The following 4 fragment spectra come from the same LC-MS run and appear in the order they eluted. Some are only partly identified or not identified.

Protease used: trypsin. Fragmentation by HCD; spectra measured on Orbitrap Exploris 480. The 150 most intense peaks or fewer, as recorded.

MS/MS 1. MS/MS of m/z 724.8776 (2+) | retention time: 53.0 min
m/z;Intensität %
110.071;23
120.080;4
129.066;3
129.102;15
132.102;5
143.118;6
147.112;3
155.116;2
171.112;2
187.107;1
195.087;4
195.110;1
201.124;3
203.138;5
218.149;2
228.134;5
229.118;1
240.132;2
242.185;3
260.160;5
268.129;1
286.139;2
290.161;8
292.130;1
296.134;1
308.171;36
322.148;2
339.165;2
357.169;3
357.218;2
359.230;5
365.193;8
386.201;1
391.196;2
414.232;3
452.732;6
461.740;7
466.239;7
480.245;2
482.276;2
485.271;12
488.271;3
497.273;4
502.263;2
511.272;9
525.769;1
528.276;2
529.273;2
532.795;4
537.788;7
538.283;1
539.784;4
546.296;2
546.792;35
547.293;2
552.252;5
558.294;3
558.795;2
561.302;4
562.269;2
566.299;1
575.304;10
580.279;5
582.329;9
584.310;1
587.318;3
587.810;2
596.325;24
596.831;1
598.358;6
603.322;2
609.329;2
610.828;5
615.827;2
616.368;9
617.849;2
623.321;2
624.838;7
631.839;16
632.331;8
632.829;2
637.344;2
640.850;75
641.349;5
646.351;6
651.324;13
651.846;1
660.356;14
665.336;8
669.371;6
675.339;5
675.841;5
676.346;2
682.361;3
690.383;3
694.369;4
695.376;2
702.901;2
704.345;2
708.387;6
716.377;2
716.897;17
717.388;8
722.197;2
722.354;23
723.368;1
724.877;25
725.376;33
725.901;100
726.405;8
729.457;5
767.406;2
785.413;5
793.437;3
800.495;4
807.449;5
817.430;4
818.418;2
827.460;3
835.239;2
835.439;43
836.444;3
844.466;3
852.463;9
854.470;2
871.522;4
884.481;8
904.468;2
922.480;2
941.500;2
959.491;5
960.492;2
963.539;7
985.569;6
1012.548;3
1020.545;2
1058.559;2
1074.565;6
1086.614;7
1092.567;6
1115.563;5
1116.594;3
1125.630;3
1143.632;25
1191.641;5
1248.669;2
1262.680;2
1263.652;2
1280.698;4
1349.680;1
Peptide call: VSFGVDQIRDNAK
Confidence in the match: 90%
PTMs: none
Organism: Bacteroides intestinalis
Ions assigned: 725.376: precursor^2+ M+1, 724.877: precursor^2+, 631.839: y11^2+, 129.102: y1-18, 675.339: y12^2+, 959.491: y8, 675.841: y12^2+ M+1, 1115.563: y10, 120.080: imm F, 201.124: y2-17, 558.294: y10^2+, 147.112: y1, 844.466: y7, 960.492: y8 M+1, 391.196: b4, 716.377: precursor-17^2+, 623.321: y11-17^2+, 558.795: y10^2+ M+1, 603.322: y5, 1058.559: y9, 676.346: y12^2+ M+2, 218.149: y2, 480.245: y8^2+, 1349.680: y12, 187.107: b2

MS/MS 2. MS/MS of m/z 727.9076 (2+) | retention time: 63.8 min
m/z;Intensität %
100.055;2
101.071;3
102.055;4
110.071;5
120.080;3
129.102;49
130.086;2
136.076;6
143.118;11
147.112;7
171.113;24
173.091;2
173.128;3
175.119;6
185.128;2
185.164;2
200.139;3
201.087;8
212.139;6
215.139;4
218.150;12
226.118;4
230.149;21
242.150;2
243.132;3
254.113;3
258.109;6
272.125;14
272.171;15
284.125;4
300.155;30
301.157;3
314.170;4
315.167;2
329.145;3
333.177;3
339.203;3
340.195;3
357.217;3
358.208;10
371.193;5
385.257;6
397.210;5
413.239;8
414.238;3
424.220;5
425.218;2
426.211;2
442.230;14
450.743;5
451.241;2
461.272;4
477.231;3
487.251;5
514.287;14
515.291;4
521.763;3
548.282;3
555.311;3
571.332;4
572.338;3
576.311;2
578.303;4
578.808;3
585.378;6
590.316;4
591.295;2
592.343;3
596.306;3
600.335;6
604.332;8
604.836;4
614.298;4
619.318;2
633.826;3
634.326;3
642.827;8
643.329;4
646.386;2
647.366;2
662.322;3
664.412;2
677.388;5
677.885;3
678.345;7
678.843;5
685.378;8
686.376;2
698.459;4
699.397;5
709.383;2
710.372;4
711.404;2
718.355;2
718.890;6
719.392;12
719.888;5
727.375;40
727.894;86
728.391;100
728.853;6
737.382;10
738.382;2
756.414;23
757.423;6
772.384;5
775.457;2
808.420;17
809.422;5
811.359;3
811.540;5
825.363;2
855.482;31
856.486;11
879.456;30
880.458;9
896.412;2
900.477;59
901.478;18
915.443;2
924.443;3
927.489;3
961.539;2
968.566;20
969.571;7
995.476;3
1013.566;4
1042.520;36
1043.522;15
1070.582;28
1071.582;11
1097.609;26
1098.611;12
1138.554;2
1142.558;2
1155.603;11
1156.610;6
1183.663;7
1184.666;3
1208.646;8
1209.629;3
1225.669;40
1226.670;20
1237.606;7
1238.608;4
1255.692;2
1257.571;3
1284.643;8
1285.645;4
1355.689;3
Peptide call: TKQEIVANWLPR
Confidence in the match: 99%
PTMs: none
Ions assigned: 1225.669: y10, 855.482: y7, 1097.609: y9, 756.414: y6, 230.149: b2, 1226.670: y10 M+1, 968.566: y8, 272.171: y2, 1098.611: y9 M+1, 719.392: precursor-17^2+, 856.486: y7 M+1, 358.208: b3, 604.332: y10-18^2+, 1208.646: y10-17, 685.378: y5, 969.571: y8 M+1, 175.119: y1, 385.257: y3, 600.335: b5, 757.423: y6 M+1, 212.139: b2-18, 487.251: b4, 371.193: int. QEI, 677.388: y11^2+, 699.397: b6, 719.888: precursor-17^2+ M+1, 102.055: imm E, 571.332: y4, 604.836: y10-18^2+ M+1, 340.195: b3-18, 677.885: y11^2+ M+1, 101.071: imm Q, 572.338: a5, 686.376: y5 M+1
Probably co-isolated: VAELYAAFEKDAK [z=2] - 147.112: y1, 171.113: b2, 218.150: y2, 300.155: b3, 333.177: y3, 413.239: b4, 461.272: y4, 590.316: y5, 737.382: y6, 808.420: y7, 879.456: y8, 1042.520: y9, 1155.603: y10, 1237.606: b11, 1284.643: y11, 1355.689: y12

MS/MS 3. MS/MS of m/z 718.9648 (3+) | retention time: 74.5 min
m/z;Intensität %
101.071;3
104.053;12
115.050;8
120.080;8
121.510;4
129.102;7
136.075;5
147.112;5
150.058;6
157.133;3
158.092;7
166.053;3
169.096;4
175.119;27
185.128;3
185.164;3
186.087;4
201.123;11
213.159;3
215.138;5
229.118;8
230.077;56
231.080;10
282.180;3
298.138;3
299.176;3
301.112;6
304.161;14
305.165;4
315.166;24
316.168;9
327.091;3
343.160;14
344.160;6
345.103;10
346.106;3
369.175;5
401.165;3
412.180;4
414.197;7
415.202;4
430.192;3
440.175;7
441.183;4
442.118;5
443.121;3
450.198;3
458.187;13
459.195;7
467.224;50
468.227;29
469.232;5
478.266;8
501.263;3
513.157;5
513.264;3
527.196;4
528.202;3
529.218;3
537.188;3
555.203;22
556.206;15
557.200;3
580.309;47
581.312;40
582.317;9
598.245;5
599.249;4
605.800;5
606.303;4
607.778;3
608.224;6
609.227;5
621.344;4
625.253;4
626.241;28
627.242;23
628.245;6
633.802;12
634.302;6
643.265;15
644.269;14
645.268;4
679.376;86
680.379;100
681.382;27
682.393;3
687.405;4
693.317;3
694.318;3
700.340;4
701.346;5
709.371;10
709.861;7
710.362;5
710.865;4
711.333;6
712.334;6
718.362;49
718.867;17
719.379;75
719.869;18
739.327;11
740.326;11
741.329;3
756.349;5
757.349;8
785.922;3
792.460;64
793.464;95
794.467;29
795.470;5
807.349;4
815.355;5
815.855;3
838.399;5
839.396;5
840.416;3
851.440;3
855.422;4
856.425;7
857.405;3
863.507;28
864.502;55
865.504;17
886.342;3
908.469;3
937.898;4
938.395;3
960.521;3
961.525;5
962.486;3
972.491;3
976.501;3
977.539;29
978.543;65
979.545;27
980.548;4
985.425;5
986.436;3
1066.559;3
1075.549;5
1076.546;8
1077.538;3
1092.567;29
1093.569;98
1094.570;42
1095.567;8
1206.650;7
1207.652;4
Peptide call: KEDKPEMPMGAPGM[+15.9949]GGMGGMM
Confidence in the match: 60%
Competing matches: KEDKPEM[+15.9949]PMGAPGMGGMGGMM (prob. 10%); KEDKPEMPMGAPGMGGM[+15.9949]GGMM (prob. 5%); KEDKPEMPM[+15.9949]GAPGMGGMGGMM (prob. 5%)
Same sequence; the site is what is uncertain.
Ions assigned (first sequence): 580.309: b5-18, 104.053: imm M, 150.058: y1, 815.355: b16^2+, 937.898: b19^2+, 815.855: b16^2+ M+1, 938.395: b19^2+ M+1, 501.263: b4, 607.778: b11^2+
Probably co-isolated: GGDLDNAIVIYER [z=2] - 115.050: b2, 175.119: y1, 230.077: b3, 304.161: y2, 343.160: b4, 458.187: b5, 467.224: y3, 643.265: b7, 679.376: y5, 756.349: b8, 792.460: y6, 855.422: b9, 977.539: y8, 1092.567: y9

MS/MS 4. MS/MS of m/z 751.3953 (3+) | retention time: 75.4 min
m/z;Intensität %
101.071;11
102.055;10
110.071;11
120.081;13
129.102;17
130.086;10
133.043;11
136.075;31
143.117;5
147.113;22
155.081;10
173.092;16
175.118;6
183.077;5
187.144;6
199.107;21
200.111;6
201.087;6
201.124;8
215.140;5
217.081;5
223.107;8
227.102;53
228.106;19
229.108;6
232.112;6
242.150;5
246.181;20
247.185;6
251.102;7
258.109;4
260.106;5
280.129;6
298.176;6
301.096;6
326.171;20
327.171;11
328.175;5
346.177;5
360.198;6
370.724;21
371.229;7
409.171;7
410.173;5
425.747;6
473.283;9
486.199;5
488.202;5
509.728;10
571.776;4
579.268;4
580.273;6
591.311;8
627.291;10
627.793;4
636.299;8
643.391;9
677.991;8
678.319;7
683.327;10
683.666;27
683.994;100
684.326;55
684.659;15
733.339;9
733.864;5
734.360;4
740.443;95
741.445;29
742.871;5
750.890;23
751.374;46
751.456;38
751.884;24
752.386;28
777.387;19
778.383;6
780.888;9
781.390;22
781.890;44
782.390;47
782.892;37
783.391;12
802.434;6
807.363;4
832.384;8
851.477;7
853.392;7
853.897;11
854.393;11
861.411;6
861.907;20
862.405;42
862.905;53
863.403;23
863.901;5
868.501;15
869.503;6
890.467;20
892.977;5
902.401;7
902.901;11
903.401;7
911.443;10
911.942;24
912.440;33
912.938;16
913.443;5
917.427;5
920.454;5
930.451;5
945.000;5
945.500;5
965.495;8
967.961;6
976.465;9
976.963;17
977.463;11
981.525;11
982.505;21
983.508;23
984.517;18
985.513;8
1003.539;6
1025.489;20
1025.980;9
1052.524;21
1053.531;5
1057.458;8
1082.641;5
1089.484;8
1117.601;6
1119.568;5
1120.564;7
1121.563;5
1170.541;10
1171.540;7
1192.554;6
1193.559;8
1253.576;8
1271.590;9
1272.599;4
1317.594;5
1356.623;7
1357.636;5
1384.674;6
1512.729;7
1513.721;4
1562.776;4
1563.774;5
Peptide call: YSISPDHEQITLQPGIIGQR
Confidence in the match: 99%
PTMs: none
Ions assigned: 740.443: y7, 136.075: imm Y, 741.445: y7 M+1, 370.724: y7^2+, 868.501: y8, 110.071: imm H, 101.071: imm Q, 627.291: b11-18^2+, 102.055: imm E, 1170.541: b10, 1271.590: b11, 643.391: y6, 473.283: y4, 1253.576: b11-18, 1057.458: b9, 223.107: a2, 636.299: b11^2+, 251.102: b2, 1171.540: b10 M+1, 1512.729: b13, 371.229: y7^2+ M+1, 851.477: y8-17, 360.198: y3, 298.176: int. ISP, 1384.674: b12, 175.118: y1, 869.503: y8 M+1, 1082.641: y10, 945.000: y17^2+, 346.177: b3-18, 945.500: y17^2+ M+1, 892.977: y16-17^2+, 1272.599: b11 M+1, 627.793: b11-18^2+ M+1, 1513.721: b13 M+1
Probably co-isolated: M[+15.9949]KAEEQVADAISYDDAVAALK [z=3] - 147.113: y1, 802.434: y8, 832.384: b7, 965.495: y9, 1052.524: y10, 1089.484: b10